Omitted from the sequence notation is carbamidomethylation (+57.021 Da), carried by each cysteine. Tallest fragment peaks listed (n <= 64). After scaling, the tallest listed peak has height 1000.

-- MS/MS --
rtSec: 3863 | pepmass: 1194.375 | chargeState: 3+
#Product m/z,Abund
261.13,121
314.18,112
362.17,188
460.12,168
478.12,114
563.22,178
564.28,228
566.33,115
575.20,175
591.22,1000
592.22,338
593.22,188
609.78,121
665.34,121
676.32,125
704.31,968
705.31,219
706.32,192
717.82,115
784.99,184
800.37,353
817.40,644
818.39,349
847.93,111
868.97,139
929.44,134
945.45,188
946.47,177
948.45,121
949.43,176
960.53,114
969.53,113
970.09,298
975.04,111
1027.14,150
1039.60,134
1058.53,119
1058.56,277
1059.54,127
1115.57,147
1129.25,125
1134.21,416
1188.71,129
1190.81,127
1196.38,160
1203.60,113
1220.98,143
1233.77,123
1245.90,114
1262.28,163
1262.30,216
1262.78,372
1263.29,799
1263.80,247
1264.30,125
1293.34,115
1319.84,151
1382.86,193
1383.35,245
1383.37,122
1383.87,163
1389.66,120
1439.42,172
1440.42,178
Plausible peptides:
#1 M[Oxidation]NSELLIQLGSLTLITLTGPLIIGIIFIRKGNL - 90%
Mods: oxidation on M1; Elemental formula: C165H286N40O45S; Calculated mass: 3580.1041 Da; Explained intensity: 52%; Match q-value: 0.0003; Source protein: Photosystem II reaction center protein Psb30 (psb30, P31559); Observed mass: 3580.103 Da; Residues the ladder does not order: M1-E4, S11-L12, T13-L14, T16-I25, I26-L33
Annotation:
460.12	b4-H2O+
478.12	b4+
563.22	a5+
591.22	b5+
592.22	b5+ iso1
676.32	a6+
704.31	b6+
705.31	b6+ iso1
800.37	b7-NH3+
817.40	b7+
818.39	b7+ iso1
945.45	b8+
960.53	y8+
970.09	y18++
1027.14	y19++
1058.56	b9+
1059.54	b9+ iso1
1115.57	b10+
1134.21	y21++
1233.77	y23++
1245.90	b24-H2O++
1262.78	y24++
1383.35	y26++
1439.42	y27++

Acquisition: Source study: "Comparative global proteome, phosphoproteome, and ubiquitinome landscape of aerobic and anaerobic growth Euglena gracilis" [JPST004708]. The analysed material came from Euglena gracilis. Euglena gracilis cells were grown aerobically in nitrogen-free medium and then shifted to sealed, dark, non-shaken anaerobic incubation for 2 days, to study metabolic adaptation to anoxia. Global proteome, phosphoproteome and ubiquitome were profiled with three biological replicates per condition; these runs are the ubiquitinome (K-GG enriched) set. Conditions of this sample: strain: NIES-48; material: cells; treatment: anaerobic (sealed, dark, no shaking, 2 days); medium: nitrogen-free modified Cramer-Myers medium pH 3.5; extract: K-epsilon-GG ubiquitin remnant peptide enrichment; method: timsTOF HT, 60 min gradient, DDA. Cleaved with trypsin. Fragment masses are of low resolution, good to about 0.5 m/z.